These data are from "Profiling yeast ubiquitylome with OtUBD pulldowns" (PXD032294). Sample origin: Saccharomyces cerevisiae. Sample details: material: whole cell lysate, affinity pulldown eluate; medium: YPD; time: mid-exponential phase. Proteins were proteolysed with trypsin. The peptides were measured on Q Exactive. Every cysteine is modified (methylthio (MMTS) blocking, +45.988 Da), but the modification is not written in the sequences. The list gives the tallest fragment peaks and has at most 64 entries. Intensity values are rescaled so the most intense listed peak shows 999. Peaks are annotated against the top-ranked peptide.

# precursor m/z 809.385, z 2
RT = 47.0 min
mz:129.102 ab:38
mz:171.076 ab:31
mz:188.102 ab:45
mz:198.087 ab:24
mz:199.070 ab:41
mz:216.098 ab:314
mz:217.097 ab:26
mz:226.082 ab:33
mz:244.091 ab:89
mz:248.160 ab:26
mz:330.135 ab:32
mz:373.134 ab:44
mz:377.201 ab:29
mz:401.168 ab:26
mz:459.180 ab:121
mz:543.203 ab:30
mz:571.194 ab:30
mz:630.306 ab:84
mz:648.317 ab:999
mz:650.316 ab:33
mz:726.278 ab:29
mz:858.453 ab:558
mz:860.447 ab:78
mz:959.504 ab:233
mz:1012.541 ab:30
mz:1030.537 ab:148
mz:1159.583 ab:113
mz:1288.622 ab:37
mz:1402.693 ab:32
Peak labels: 648.317 y6, 858.453 y8, 216.098 b2, 959.504 y9, 1030.537 y10, 459.180 b4, 1159.583 y11, 244.091 NE internal, 630.306 y6-H2O, 188.102 a2, 373.134 NEE internal, 199.070 b2-NH3, 129.102 y1-H2O, 1288.622 y12, 226.082 NE-H2O internal, 330.135 b3, 571.194 b5-NH3, 377.201 y3, 248.160 y2, 401.168 PSSE internal, 198.087 b2-H2O
Match: NTNEEATPIPSSETK
Conf.: 99%
PTMs: none | Molecular formula: C66H108N18O29 | Share of listed intensity explained: 91% | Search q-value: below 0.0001 | Source protein: Exosome complex exonuclease RRP6 (RRP6, Q12149) | Protein positions: 514-528 | Protein's organism: Saccharomyces cerevisiae | Observed mass: 1616.755 Da | Stretches of unproven order: N1-T2, P8-I9, P10-S12, T14-K15